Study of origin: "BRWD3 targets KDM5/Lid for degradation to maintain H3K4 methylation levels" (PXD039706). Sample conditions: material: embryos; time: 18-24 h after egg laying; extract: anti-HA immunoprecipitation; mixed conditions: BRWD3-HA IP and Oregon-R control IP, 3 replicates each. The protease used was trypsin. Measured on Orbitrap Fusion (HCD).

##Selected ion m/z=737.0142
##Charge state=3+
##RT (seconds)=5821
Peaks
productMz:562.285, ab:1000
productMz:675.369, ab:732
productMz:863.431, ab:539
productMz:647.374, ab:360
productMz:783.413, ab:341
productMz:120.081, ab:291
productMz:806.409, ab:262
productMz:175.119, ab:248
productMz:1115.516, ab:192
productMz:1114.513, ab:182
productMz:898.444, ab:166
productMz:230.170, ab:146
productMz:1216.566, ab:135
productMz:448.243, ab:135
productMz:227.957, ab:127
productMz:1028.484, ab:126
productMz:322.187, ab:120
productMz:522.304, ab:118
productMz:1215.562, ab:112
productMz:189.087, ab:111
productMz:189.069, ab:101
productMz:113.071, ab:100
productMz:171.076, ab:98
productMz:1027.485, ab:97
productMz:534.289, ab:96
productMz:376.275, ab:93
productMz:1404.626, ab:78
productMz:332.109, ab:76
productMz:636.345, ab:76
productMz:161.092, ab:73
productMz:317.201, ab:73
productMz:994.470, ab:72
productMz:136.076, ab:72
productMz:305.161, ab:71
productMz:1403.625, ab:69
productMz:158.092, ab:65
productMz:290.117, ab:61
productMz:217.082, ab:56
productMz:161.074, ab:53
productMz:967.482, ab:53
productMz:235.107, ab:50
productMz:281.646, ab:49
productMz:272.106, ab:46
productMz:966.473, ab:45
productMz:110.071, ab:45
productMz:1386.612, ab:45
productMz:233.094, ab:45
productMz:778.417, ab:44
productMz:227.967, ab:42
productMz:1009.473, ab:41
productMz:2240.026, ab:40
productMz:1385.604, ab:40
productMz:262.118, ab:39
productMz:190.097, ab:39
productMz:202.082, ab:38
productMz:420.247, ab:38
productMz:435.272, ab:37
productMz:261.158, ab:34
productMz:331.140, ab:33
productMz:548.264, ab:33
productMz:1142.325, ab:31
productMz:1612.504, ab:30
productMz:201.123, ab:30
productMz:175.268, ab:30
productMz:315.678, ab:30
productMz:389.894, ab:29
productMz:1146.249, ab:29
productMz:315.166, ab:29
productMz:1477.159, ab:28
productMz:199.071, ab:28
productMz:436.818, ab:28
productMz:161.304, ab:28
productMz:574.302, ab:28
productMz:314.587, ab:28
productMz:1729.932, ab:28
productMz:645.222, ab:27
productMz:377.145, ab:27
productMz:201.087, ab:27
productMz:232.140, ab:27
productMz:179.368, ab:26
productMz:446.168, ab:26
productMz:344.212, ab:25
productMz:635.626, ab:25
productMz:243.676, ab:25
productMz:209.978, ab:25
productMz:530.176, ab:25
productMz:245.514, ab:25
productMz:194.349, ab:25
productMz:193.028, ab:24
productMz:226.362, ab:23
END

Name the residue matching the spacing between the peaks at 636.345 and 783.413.
Taking the difference yields 147.068, in agreement with phenylalanine (F), residue mass 147.068.

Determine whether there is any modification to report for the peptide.
Yep: a TMT 6/10/11-plex tag on the N-terminus.

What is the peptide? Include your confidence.
[TMT6plex]-SMNIMGMTSEDFNSIFR [confident, 99%]

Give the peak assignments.
- 562.285: b3
- 675.369: b4
- 863.431: b6
- 647.374: a4
- 783.413: y6
- 120.081: F immonium
- 806.409: b5
- 175.119: y1
- 1115.516: y9 13C
- 1114.513: y9
- 898.444: y7
- 230.170: tag ion
- 1216.566: y10 13C
- 448.243: b2
- 1028.484: y8 13C
- 322.187: y2
- 522.304: y4
- 1215.562: y10
- 189.087: internal TS
- 189.069: internal MG
- 171.076: internal TS-H2O
- 1027.485: y8
- 534.289: a3
- 1404.626: y12 13C
- 332.109: internal SED
- 636.345: y5
- 161.092: internal TS-CO
- 317.201: b1
- 994.470: b7
- 305.161: y2-NH3
- 1403.625: y12
- 158.092: y1-NH3
- 290.117: internal GMT
- 217.082: internal SE
- 161.074: internal MG-CO
- 967.482: a7 13C
- 272.106: internal GMT-H2O
- 966.473: a7
- 1386.612: y12-H2O 13C
- 233.094: internal MT
- 778.417: a5
- 1009.473: y8-H2O
- 1385.604: y12-H2O
- 262.118: internal FN
- 202.082: internal NS
- 420.247: a2
- 435.272: y3
- 261.158: internal IF
- 201.123: internal SI
- 315.166: internal NSI
- 199.071: internal SE-H2O
- 377.145: internal DFN

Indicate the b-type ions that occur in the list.
b1, b2, b3, b4, b5, b6 and b7.